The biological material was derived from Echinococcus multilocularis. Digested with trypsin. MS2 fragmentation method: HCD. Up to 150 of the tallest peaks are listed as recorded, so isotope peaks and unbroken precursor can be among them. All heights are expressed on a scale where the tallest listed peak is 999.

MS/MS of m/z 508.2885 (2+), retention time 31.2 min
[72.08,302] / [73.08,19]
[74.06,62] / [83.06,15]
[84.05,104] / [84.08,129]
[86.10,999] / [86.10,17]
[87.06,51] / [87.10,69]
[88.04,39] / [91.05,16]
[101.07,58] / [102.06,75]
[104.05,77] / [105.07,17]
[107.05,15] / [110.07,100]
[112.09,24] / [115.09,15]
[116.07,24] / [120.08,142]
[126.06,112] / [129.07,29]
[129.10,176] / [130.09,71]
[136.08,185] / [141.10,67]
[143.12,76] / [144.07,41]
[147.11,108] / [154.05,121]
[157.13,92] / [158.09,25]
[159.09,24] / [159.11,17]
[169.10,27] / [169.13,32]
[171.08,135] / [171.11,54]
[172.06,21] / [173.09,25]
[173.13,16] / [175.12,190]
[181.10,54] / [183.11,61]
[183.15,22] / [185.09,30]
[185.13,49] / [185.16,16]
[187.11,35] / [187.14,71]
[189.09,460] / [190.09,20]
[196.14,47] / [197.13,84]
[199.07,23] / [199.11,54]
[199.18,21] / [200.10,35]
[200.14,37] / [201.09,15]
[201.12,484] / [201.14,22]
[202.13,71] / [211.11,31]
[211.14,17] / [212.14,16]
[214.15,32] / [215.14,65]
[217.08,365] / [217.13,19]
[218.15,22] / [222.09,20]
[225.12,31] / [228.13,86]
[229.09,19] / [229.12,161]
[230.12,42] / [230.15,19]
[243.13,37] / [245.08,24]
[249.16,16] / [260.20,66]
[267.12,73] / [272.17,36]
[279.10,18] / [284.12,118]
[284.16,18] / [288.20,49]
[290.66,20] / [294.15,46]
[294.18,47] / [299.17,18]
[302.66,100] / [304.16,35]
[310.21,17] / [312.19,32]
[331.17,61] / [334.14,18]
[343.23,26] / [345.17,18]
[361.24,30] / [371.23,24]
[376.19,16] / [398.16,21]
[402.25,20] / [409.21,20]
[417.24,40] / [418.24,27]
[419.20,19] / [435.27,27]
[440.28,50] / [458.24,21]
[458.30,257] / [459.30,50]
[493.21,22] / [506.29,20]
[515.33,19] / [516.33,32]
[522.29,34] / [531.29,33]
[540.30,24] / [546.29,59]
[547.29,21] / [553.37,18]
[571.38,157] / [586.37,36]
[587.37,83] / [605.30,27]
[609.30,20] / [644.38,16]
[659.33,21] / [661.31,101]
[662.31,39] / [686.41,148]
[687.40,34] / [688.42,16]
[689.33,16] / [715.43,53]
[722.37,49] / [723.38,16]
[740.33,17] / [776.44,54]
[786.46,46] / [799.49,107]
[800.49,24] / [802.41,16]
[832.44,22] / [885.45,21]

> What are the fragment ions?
{"147.11": "y1 +K", "260.20": "y2 +L", "361.24": "y3 +T", "458.30": "y4 +P", "571.38": "y5 +L", "686.41": "y6 +D", "799.49": "y7 +I", "217.08": "b2 +SE", "129.10": "y1-18", "130.09": "y1-17", "343.23": "y3-18", "440.28": "y4-18", "553.37": "y5-18", "199.07": "b2-18", "189.09": "a2", "294.18": "internal LPT-18", "312.19": "internal LPT", "74.06": "Imm-T", "84.05": "Imm-E-18", "84.08": "Imm-K-17", "86.10": "Imm-L/I", "88.04": "Imm-D", "102.06": "Imm-E", "87.10": "Imm-L/I isotope", "190.09": "a2 isotope", "459.30": "y4 isotope", "687.40": "y6 isotope"}

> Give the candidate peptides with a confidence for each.
SEIDLPTLK, firm

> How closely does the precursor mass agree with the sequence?
Theory gives m/z 508.2871; the error is then +2.7 ppm.